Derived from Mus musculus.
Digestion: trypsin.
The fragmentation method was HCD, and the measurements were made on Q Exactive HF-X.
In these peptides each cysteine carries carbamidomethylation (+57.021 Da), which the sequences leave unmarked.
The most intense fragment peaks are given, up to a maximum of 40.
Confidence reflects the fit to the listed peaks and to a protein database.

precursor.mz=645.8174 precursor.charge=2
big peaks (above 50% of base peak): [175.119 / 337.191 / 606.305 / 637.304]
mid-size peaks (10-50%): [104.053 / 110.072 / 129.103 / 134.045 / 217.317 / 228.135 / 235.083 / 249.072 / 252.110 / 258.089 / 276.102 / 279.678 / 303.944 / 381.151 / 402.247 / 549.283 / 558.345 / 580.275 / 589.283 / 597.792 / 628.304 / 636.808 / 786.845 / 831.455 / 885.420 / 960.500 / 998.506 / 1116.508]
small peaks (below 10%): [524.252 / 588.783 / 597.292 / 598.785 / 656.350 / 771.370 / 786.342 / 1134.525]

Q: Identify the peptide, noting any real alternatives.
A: GSMLNDDRLNR
ID confidence: firm

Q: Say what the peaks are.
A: y(1) = 175.119, y(3) = 402.247, y(4) = 558.345, y(5) 2+ = 337.191, b(3) = 276.102, b(10) = 1116.508, y(5)-NH3 = 656.350, y(6)-NH3 = 771.370, y(7)-NH3 = 885.420, y(8)-NH3 = 998.506, b(3)-H2O = 258.089, parent-H2O 2+ = 636.808, parent-NH3 2+ = 637.304, internal LN = 228.135, imm. M = 104.053

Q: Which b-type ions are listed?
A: b3 and b10.

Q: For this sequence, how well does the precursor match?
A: Taking 645.8146 as the calculated m/z, the error equals +4.3 ppm.

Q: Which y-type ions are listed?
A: y1, y3, y4 and y5.